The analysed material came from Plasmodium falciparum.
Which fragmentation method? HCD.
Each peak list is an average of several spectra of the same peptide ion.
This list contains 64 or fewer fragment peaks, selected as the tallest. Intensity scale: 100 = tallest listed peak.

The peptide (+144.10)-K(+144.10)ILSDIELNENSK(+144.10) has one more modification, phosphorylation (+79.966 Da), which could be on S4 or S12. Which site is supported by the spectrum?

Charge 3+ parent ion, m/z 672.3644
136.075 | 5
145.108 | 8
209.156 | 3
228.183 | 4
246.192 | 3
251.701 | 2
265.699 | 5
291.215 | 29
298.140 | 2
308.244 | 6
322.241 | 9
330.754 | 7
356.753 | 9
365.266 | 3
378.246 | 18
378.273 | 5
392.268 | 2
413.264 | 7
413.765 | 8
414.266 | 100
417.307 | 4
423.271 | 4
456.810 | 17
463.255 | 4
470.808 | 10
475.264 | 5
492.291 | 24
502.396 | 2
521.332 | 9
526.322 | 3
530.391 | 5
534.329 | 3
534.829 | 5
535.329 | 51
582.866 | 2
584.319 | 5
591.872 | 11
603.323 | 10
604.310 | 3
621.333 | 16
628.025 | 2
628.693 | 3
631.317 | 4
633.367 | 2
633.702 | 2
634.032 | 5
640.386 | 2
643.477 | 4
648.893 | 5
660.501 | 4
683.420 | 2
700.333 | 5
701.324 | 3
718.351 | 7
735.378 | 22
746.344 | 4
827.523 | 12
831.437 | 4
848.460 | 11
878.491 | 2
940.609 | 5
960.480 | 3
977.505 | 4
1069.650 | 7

S4 accounts for y(2) at 378.246, y(3) at 492.291 and y(5) at 735.378, which S12 cannot do. S4 bears the modification, and the peptide is (+144.10)-K(+144.10)ILS(+79.97)DIELNENSK(+144.10).

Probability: 99%
Annotated peaks: 414.266 b(5)-H3PO4^2; 535.329 b(7)-H3PO4^2; 291.215 y(1); 492.291 y(3); 735.378 y(5); 378.246 y(2); 621.333 y(4); 827.523 b(5)-H3PO4; 591.872 b(8)-H3PO4^2; 848.460 y(6); 470.808 b(6)-H3PO4^2; 603.323 y(4)-H2O; 356.753 b(4)-H3PO4^2; 322.241 b(3)^2; 145.108 intact tag; 1069.650 b(7)-H3PO4; 718.351 y(5)-NH3; 475.264 y(3)-NH3; 530.391 b(2); 265.699 b(2)^2; 648.893 b(9)-H3PO4^2; 940.609 b(6)-H3PO4; 584.319 b(7)^2; 643.477 b(3); 831.437 y(6)-NH3; 463.255 b(5)^2; 977.505 y(7); 417.307 b(1); 209.156 b(1)^2; 604.310 y(4)-NH3; 960.480 y(7)-NH3; 502.396 a(2)